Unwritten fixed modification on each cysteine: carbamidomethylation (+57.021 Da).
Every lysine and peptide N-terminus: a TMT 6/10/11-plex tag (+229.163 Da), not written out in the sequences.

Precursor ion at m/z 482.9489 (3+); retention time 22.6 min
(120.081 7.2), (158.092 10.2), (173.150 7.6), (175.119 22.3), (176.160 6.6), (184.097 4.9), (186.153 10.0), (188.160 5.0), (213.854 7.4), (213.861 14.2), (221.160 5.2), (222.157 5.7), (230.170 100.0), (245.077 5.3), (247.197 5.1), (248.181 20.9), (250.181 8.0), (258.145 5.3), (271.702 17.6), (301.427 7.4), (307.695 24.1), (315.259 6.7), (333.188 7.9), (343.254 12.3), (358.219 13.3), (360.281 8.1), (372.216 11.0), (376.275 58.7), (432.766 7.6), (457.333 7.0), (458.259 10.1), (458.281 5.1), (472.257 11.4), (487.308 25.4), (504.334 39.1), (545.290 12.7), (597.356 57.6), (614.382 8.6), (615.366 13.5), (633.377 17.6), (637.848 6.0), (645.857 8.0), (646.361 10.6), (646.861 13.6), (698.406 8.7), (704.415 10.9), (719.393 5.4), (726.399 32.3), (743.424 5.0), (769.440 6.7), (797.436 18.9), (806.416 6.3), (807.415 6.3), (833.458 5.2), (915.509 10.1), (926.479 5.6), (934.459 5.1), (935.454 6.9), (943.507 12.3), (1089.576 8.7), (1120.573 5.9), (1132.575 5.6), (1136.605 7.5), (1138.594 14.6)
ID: LRDEAEQK
Conf.: 0.99
Mods: only the fixed ones
Molecular formula: C56[13C]8H109N15[15N]2O20
Share of listed intensity explained: 58%
Backbone bonds with an ion: 7 of 7
Organism: Mus musculus
Measured neutral mass: 1445.825 Da
Order taken from the database: none
Assignments: 376.275 y(1) | 504.334 y(2) | 633.377 y(3) | 704.415 y(4) | 833.458 y(5) | 343.254 b(1) | 250.181 b(2)^2 | 614.382 b(3) | 307.695 b(3)^2 | 743.424 b(4) | 372.216 b(4)^2 | 943.507 b(6) | 472.257 b(6)^2 | 487.308 y(2)-NH3 | 615.366 y(3)-H2O | 597.356 b(3)-NH3 | 726.399 b(4)-NH3 | 797.436 b(5)-NH3 | 926.479 b(6)-NH3 | 315.259 a(1) | 915.509 a(6) | 245.077 internal DE | 230.170 intact tag

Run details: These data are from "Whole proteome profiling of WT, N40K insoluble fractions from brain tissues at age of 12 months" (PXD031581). Derived from Mus musculus. The sample: run type: fraction series; material: hippocampus; time: 12 months of age; extract: RIPA-insoluble fraction (8 M urea, 2% SDS); tmt mix: wild type and N40K transgenic; fraction: 33. Protease: trypsin. Instrument = Q Exactive HF; fragmentation = HCD.